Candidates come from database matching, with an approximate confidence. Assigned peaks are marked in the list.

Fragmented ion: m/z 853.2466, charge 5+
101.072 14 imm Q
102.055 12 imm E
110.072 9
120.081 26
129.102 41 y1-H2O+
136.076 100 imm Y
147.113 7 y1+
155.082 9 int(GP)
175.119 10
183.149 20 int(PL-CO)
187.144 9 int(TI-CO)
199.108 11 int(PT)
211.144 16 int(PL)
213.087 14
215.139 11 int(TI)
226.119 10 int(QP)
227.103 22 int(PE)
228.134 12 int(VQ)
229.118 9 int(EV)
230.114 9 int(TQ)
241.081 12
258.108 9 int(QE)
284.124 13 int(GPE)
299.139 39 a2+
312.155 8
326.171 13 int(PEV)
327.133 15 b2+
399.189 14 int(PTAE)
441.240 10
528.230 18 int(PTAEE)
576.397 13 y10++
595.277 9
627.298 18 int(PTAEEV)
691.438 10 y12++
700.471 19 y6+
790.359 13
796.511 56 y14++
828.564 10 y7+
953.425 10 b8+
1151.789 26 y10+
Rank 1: YYPTAEEVYGPEVETIVQEEDTQPLTEPIIKPVKTKK, tentative

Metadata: Organism of origin: Homo sapiens. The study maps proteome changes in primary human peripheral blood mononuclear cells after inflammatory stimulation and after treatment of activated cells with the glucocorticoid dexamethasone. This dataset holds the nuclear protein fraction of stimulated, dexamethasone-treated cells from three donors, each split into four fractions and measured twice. Recorded for this sample: material: peripheral blood mononuclear cells; treatment: inflammatory stimulation plus dexamethasone; extract: nuclear proteins; method: Q Exactive LC-MS/MS. Proteins were proteolysed with trypsin. Fragmentation type: HCD.